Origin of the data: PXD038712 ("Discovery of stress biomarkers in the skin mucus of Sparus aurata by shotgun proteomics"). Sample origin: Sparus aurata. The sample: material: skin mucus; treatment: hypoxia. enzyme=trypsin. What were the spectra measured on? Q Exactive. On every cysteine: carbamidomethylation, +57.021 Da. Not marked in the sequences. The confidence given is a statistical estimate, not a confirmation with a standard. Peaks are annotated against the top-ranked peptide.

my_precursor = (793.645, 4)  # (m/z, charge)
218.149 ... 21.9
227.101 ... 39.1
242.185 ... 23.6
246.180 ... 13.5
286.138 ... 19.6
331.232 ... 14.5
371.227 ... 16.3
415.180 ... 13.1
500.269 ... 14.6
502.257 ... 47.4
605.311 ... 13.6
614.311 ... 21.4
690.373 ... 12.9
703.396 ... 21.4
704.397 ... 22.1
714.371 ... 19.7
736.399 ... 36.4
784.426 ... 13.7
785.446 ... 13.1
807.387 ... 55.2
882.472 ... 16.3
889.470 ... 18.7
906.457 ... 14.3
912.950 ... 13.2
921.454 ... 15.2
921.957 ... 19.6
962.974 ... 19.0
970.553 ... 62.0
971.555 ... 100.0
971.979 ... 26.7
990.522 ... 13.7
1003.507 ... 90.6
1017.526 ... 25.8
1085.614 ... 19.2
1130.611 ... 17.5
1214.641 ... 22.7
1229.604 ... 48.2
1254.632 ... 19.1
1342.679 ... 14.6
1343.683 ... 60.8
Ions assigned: 246.180 y2+ +VK, 605.311 y5+ +ETE, 807.387 y7+ +AM, 906.457 y8+ +V, 1003.507 y9+ +P, 502.257 y9++, 1229.604 y11+ +PE, 785.446 b7+, 714.371 b13++, 921.454 b17++, 971.979 b18++ +T, 912.950 b17-NH3++, 962.974 b18-H2O++, 286.138 internal TSP, 415.180 internal PTSE, 921.957 b17++ isotope
First choice: KKPTTQTPEEVTSPTSETPEPVAMETEVK (confidence 0.90)
Mods: none | Chemical formula: C135H223N33O52S | Calculated mass: 3170.5541 Da | Intensity explained: 41% | Protein: Eukaryotic translation initiation factor 5B (eif5b, A0A671UB71) | Protein positions: 282-310 | Species: Sparus aurata | Residues the ladder does not order: K1-T7, P8-S13, P14-E17, P19-E20, A23-M24, E25-E27, V28-K29
Further peaks fit a co-eluting peptide: IKEENPGISIGDIAK [z=2] - 218.149 y2+, 242.185 b2+, 331.232 y3+, 371.227 b3+, 500.269 b4+, 614.311 b5+, 703.396 y7+, 970.553 y10+, 1342.679 y13+